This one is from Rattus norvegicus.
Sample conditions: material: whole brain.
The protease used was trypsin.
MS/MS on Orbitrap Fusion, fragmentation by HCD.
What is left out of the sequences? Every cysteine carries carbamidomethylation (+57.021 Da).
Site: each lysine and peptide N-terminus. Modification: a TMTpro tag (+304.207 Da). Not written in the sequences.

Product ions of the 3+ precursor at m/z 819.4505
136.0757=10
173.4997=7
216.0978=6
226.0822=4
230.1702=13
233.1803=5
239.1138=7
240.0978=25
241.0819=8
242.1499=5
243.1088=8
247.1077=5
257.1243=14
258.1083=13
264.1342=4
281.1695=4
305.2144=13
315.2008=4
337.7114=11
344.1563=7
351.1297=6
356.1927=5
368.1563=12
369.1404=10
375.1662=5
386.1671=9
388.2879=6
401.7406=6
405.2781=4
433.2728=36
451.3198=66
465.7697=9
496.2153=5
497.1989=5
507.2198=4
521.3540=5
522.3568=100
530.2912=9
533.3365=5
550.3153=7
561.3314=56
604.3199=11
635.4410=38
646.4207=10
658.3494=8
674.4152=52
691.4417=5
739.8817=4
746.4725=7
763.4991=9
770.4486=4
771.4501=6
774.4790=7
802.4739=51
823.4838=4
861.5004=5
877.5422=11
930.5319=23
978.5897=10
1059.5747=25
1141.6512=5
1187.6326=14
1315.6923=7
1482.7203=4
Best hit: QQLQQEQQYTNQLAK, 99%
Formula: C94[13C]14H176N26[15N]4O34
Monoisotopic mass: 2455.3316 Da
Source protein: Syntaxin-7 (Stx7, O70257)
Observed mass: 2455.330 Da
Order not fixed by the main ion series: none
Annotation: 522.3568 y2; 451.3198 y1; 561.3314 b2; 674.4152 b3; 802.4739 b4; 635.4410 y3; 433.2728 b1; 240.0978 internal-QE-H2O; 1059.5747 b6; 930.5319 b5; 257.1243 internal-QQ; 1187.6326 b7; 258.1083 internal-QE; 305.2144 intact tag; 368.1563 internal-QQE-H2O; 877.5422 y5; 978.5897 y6; 646.4207 a3; 136.0757 imm(Y); 763.4991 y4; 386.1671 internal-QQE; 243.1088 internal-NQ; 746.4725 y4-NH3; 344.1563 internal-TNQ; 1315.6923 b8; 774.4790 a4; 216.0978 internal-TN; 533.3365 a2; 1141.6512 y7; 242.1499 internal-QL; 356.1927 internal-NQL; 507.2198 internal-QYTN; 405.2781 a1